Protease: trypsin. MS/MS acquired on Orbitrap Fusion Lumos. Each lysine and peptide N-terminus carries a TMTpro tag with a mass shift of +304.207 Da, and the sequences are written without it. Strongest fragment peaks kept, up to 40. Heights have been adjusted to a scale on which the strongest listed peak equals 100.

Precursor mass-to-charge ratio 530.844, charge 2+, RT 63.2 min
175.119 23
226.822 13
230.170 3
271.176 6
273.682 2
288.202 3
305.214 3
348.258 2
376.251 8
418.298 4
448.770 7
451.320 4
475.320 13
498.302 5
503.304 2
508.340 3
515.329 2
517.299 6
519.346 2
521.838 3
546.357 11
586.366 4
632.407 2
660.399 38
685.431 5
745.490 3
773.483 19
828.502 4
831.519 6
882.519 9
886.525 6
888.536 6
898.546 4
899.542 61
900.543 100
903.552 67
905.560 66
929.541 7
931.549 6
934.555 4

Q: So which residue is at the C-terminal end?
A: It is arginine (R).

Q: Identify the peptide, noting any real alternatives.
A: AVANLLR (0.99)

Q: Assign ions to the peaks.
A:
- y1, 175.12
- y2-NH3, 271.18
- y2, 288.20
- whole tag, 305.21
- a1, 348.26
- b1, 376.25
- b2, 475.32
- y4-NH3, 498.30
- y4, 515.33
- precursor-H2O++, 521.84
- b3, 546.36
- y5, 586.37
- a4, 632.41
- b4, 660.40
- y6, 685.43
- a5, 745.49
- b5, 773.48